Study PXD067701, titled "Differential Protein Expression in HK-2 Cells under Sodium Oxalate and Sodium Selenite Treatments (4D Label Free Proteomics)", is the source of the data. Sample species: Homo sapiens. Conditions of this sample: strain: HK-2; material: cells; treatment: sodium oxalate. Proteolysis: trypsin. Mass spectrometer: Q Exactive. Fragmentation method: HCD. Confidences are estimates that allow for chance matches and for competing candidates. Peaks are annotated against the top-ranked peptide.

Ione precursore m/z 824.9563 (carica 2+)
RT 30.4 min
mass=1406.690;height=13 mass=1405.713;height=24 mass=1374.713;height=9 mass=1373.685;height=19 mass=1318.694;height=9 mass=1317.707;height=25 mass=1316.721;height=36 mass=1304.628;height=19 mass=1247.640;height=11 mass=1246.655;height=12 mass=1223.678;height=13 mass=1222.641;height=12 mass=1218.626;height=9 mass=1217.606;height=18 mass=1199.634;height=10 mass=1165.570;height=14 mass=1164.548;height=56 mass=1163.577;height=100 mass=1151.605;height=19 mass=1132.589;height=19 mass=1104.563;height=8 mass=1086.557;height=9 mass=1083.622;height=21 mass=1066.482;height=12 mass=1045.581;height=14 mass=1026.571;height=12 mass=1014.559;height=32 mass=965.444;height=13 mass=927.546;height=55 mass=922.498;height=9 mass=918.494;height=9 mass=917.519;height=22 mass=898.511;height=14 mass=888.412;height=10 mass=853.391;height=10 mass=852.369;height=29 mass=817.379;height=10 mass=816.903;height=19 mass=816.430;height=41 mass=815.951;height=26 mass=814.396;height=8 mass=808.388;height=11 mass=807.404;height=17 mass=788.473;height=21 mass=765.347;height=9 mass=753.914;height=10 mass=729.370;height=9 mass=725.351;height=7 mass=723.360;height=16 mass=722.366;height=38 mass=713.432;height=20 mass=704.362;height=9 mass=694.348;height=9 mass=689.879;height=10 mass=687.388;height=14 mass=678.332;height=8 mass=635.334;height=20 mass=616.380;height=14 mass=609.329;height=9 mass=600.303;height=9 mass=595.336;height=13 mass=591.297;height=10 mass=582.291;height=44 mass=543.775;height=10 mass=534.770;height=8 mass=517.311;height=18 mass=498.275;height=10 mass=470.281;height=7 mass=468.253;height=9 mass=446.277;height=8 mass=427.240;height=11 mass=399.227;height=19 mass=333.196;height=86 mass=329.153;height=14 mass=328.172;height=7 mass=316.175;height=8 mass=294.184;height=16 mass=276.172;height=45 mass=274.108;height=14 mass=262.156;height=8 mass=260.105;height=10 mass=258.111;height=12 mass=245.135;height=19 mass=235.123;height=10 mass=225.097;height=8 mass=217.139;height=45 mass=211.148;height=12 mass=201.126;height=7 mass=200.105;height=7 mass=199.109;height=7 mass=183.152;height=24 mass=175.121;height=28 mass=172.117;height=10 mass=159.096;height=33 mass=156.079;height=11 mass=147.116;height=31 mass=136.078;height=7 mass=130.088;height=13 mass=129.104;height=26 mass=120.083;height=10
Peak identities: 129.10 is y1-H2O+, 130.09 is y1-NH3+, 147.12 is y1+, 159.10 is imm(W), 200.11 is b3+, 316.18 is y2-NH3+, 328.17 is b5+, 333.20 is y2+, 399.23 is PSTL internal, 427.24 is b6+, 470.28 is a7+, 498.28 is b7+, 543.78 is b13-H2O++, 600.30 is b14-H2O++, 609.33 is b14++, 635.33 is b8+, 689.88 is y13++, 704.36 is b9-H2O+, 722.37 is b9+, 753.91 is y15++, 815.95 is precursor-H2O++, 816.43 is precursor-NH3++, 927.55 is y8+, 1014.56 is y9+, 1086.56 is b13-H2O+, 1104.56 is b13+, 1151.61 is y10+, 1199.63 is b14-H2O+, 1217.61 is b14+, 1222.64 is y11+, 1316.72 is b15+
Peptide call: AAGAGVAHSPPSTLVWK
Reliability: 99%
Modifications: none | Chemical formula: C75H117N21O21 | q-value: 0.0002 | From protein: Lamin-B2 (LMNB2, Q03252) | Species: Homo sapiens | Precursor neutral mass: 1647.898 Da | Specificity: one end was not made by the enzyme